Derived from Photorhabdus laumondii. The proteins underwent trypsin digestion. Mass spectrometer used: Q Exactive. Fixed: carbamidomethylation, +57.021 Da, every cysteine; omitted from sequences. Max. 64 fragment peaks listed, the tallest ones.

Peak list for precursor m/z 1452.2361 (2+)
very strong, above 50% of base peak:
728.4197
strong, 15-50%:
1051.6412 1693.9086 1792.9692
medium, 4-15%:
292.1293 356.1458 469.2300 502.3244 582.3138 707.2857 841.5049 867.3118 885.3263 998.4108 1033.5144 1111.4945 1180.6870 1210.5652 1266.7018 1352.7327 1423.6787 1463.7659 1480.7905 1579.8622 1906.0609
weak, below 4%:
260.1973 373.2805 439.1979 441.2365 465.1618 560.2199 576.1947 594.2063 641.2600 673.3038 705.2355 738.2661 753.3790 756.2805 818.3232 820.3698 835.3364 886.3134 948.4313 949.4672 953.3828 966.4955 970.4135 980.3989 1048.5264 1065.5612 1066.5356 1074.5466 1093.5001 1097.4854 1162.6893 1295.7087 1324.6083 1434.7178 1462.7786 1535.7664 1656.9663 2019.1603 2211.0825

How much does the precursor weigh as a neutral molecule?
From (m/z − 1.00728) × 2 we get 2902.458 Da.

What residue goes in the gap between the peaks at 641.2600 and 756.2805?
The distance between the peaks is 115.0205, which fits the residue mass of aspartate (D), 115.0269.

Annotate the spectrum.
260.20  y(2) +IK
373.28  y(3) +I
502.32  y(4) +E
728.42  y(6) +PE
841.50  y(7) +I
1051.64  y(9) +PL
1180.69  y(10) +E
1295.71  y(11) +D
1352.73  y(12) +G
1480.79  y(13) +Q
1579.86  y(14) +V
1693.91  y(15) +N
1792.97  y(16) +V
1906.06  y(17) +I
292.13  b(2) +YQ
439.20  b(3) +F
641.26  b(5) +SD
756.28  b(6) +D
885.33  b(7) +E
998.41  b(8) +I
1111.49  b(9) +I
1210.57  b(10) +V
1324.61  b(11) +N
1423.68  b(12) +V
1462.78  y(13)-H2O
1463.77  y(13)-NH3
867.31  b(7)-H2O
980.40  b(8)-H2O
970.41  a(8)
356.15  int PEE
465.16  int FSDD
469.23  int IPEE
582.31  int PEEII

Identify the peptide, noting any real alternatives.
YQFSDDEIIVNVQGDEPLIPEEIIK
Certainty: 0.99

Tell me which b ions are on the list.
b2, b3, b5, b6, b7, b8, b9, b10, b11 and b12.

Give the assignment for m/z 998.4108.
m/z 998.4108 is labelled b(8), which refers to the first 8 residues (YQFSDDEI), charge 1+.

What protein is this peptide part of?
3-deoxy-manno-octulosonate cytidylyltransferase (kdsB, Q7N6C2), residues 85 to 109.